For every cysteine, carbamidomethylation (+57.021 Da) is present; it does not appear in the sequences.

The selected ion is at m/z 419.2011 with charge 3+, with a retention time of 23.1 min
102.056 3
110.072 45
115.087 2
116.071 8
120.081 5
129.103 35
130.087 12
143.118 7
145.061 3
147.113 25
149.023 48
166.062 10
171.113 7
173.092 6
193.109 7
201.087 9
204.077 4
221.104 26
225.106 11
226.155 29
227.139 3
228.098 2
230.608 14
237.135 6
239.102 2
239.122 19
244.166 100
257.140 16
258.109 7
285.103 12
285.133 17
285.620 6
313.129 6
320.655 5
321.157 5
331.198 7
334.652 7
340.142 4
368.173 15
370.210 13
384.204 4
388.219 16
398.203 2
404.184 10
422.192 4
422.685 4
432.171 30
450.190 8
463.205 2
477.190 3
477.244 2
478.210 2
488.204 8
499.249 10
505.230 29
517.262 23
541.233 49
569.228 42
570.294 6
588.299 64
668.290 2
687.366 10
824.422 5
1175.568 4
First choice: M[Oxidation]HFHVAEGSPK (0.99)
Calculated monoisotopic mass: 1254.5815 Da | Error: -0.1 ppm | Backbone bonds with an ion: 9 of 10 | Precursor neutral mass: 1254.581 Da | Order taken from the database: M1-H2
Interpreted peaks: 102.056 -> imm. E, 110.072 -> imm. H, 120.081 -> imm. F, 129.103 -> y1-H2O, 130.087 -> y1-NH3, 143.118 -> internal-VA-CO, 145.061 -> internal-GS, 147.113 -> y1, 171.113 -> internal-VA, 173.092 -> internal-AE-CO, 201.087 -> internal-AE, 221.104 -> b2-CH4SO, 226.155 -> y2-H2O, 227.139 -> y2-NH3, 237.135 -> internal-HV, 244.166 -> y2, 257.140 -> internal-HF-CO, 258.109 -> internal-AEG, 285.103 -> b2, 285.133 -> internal-HF, 331.198 -> y3, 334.652 -> b5^2+, 368.173 -> b3-CH4SO, 370.210 -> y4-H2O, 384.204 -> internal-FHV, 388.219 -> y4, 422.192 -> internal-HFH, 432.171 -> b3, 463.205 -> b8^2+, 477.244 -> y9-H2O^2+, 499.249 -> y5-H2O, 505.230 -> b4-CH4SO, 517.262 -> y5, 541.233 -> a4, 569.228 -> b4, 570.294 -> y6-H2O, 588.299 -> y6, 668.290 -> b5, 687.366 -> y7, 824.422 -> y8

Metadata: Proteins were subjected to digestion with trypsin.